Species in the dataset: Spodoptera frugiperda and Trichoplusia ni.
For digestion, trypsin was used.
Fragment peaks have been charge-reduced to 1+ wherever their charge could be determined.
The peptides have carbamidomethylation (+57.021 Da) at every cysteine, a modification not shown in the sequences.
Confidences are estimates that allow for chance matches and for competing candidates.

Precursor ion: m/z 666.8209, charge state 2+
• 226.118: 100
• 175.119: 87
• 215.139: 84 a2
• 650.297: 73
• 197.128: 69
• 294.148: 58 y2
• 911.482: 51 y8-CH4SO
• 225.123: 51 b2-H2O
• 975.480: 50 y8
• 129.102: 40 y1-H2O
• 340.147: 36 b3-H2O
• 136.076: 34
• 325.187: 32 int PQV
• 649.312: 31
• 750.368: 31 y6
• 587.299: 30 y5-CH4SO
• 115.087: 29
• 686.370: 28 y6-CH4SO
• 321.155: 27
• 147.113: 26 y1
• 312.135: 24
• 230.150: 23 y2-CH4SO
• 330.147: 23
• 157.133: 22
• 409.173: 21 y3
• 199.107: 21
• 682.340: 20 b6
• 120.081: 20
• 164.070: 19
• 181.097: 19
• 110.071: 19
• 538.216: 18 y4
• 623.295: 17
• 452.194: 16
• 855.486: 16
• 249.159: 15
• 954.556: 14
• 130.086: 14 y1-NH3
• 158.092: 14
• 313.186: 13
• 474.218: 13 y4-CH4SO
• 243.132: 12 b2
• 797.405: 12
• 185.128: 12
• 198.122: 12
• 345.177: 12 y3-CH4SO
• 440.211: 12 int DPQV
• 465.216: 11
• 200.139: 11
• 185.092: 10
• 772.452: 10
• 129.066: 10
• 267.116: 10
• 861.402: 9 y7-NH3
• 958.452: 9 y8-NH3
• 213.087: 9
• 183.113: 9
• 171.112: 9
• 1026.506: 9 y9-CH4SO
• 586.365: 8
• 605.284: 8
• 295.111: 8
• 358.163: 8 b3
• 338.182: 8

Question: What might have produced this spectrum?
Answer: ELDPQVLEDM[+15.9949]K 0.99